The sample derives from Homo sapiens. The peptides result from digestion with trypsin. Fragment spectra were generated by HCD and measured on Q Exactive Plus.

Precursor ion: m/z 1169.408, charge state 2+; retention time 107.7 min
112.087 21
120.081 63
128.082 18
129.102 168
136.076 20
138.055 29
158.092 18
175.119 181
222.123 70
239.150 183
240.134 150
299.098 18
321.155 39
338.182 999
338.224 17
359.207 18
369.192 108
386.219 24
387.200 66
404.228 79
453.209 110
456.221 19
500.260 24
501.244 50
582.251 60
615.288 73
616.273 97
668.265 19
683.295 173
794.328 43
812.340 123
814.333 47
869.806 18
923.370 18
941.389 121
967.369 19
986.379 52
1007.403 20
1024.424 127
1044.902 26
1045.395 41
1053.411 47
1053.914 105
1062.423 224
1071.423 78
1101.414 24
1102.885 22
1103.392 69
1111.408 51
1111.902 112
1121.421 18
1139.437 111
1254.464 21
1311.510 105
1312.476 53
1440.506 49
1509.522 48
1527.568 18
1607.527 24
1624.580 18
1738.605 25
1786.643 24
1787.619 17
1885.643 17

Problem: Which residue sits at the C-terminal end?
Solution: The residue is arginine (R).

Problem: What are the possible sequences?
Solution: QKFNDS(ph)EGDDT(ph)EETEDYR
Estimated probability: 98%

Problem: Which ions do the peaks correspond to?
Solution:
175.12 → y(1)
338.18 → y(2)
453.21 → y(3)
582.25 → y(4)
683.30 → y(5)
812.34 → y(6)
941.39 → y(7)
404.23 → b(3)
158.09 → y(1)-NH3
321.16 → y(2)-NH3
794.33 → y(6)-H2O
923.37 → y(7)-H2O
1024.42 → y(8)-H3PO4
1139.44 → y(9)-H3PO4
1254.46 → y(10)-H3PO4
1607.53 → y(13)-H3PO4
239.15 → b(2)-H2O
240.13 → b(2)-NH3
386.22 → b(3)-H2O
387.20 → b(3)-NH3
500.26 → b(4)-H2O
501.24 → b(4)-NH3
615.29 → b(5)-H2O
616.27 → b(5)-NH3
1787.62 → b(15)-H3PO4
112.09 → imm R-NH3
120.08 → imm F
136.08 → imm Y

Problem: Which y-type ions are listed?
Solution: y1, y2, y3, y4, y5, y6 and y7.

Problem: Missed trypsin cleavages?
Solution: The missed-cleavage count is 1, with no cut after K2.

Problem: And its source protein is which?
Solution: Bcl-2-associated transcription factor 1 (BCLAF1, Q9NYF8), residues 392 to 409.